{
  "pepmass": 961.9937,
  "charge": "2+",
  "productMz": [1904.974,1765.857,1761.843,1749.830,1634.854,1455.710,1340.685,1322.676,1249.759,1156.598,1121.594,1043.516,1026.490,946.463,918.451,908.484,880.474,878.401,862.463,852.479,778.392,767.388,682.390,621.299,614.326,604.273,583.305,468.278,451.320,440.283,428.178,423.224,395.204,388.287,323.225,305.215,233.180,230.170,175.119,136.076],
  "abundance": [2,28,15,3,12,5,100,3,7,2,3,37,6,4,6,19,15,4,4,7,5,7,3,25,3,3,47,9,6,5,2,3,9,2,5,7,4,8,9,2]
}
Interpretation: [+304.2071]-YDPSLPPVEPEGYR
How sure: firm, 99%
Formula: C82[13C]7H132N18[15N]2O27
Error: -0.9 ppm
Explained intensity: 69%
Bond coverage: 8 of 13
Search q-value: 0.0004
Protein match: Carbonic anhydrase (CA14, A0A9F2RD31)
Residues: 58-71
Observed mass: 1921.973 Da
Order not shown by the fragments: P3-S4, P7-E9, P10-E11, G12-Y13
What each peak is: 136.076 Y immonium, 175.119 y1, 305.215 tag ion, 395.204 y3, 423.224 int. PPVE, 440.283 a1, 468.278 b1, 583.305 b2, 604.273 y5-NH3, 621.299 y5, 767.388 b4, 852.479 a5, 862.463 b5-H2O, 880.474 b5, 946.463 y8, 1026.490 y9-NH3, 1043.516 y9, 1156.598 y10, 1322.676 y12-H2O, 1340.685 y12, 1455.710 y13

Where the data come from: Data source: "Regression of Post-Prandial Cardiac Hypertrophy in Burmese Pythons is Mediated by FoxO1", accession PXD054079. The sample derives from Python bivittatus. Sample details: material: heart ventricle tissue; mixed: pooled feeding timepoints (TMT multiplex). Protease for the digest: trypsin. Spectra were acquired on Q Exactive HF-X. The peak lists were processed by MaxQuant, which moves fragments of known charge to their 1+ m/z.